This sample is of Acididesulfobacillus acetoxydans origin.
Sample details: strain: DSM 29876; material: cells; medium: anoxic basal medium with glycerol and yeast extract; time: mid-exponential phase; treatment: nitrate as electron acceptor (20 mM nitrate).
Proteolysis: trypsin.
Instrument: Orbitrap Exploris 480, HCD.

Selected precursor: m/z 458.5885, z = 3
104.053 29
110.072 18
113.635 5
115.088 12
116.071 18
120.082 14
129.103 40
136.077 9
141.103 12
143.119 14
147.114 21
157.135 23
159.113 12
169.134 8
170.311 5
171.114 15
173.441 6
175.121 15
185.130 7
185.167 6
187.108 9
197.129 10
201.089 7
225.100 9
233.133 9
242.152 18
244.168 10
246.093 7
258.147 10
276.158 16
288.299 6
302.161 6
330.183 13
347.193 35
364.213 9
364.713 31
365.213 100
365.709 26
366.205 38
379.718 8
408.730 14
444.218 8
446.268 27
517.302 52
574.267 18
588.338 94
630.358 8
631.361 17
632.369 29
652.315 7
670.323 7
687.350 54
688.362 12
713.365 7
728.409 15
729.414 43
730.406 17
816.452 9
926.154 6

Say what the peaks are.
104.053 is imm. M | 129.103 is y1-H2O | 147.114 is y1 | 242.152 is int(VAA) | 246.093 is b2 | 258.147 is y2-H2O | 276.158 is y2 | 347.193 is y3 | 446.268 is y4 | 517.302 is y5 | 574.267 is b5 | 588.338 is y6 | 670.323 is b6-NH3 | 687.350 is b6

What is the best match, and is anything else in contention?
MNKAELVAAVAEK
How sure: confident, 99%
Competing matches: -

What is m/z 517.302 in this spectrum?
m/z 517.302 is due to y5, that is, the last 5 residues (AVAEK), charge 1+.

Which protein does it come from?
Bacterial DNA-binding protein (DEACI_0534, A0A8S0X396), residues 1 to 13.